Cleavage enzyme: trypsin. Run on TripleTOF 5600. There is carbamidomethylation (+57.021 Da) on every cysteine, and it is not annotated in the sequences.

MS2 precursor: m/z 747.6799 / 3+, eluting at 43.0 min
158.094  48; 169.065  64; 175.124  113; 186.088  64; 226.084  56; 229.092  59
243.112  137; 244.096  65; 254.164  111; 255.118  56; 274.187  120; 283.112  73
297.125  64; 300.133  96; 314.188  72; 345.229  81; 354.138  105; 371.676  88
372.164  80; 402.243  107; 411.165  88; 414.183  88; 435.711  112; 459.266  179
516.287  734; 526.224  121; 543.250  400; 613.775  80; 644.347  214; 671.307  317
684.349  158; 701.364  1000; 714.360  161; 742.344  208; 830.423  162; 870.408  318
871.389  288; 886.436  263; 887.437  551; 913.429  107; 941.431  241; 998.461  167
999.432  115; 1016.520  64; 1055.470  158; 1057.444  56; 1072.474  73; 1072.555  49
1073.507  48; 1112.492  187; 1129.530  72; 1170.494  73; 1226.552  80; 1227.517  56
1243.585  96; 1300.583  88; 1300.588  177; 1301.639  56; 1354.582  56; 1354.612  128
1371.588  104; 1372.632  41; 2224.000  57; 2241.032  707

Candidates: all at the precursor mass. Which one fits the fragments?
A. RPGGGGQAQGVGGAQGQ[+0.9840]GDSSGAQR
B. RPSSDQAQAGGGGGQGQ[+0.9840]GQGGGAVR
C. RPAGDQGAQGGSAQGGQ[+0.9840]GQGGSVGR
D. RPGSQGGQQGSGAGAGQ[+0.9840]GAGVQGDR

B = RPSSDQAQAGGGGGQGQ[+0.9840]GQGGGAVR.

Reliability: highly likely, 95%
Explained peaks:
* 158.09 = y1-NH3
* 186.09 = int GQ
* 229.09 = int GGGG
* 254.16 = b2
* 274.19 = y2
* 345.23 = y3
* 371.68 = b7++
* 402.24 = y4
* 435.71 = b8++
* 459.27 = y5
* 516.29 = y6
* 526.22 = b5-NH3
* 543.25 = b5
* 613.78 = b14++
* 644.35 = y7
* 671.31 = b6
* 684.35 = y8-NH3
* 701.36 = y8
* 742.34 = b7
* 830.42 = y9
* 870.41 = b8
* 887.44 = y10
* 941.43 = b9
* 998.46 = b10
* 1055.47 = b11
* 1112.49 = b12
* 1129.53 = y13
* 1226.55 = b14
* 1243.59 = y15
* 1300.59 = y16
* 1354.61 = b15
* 2241.03 = precursor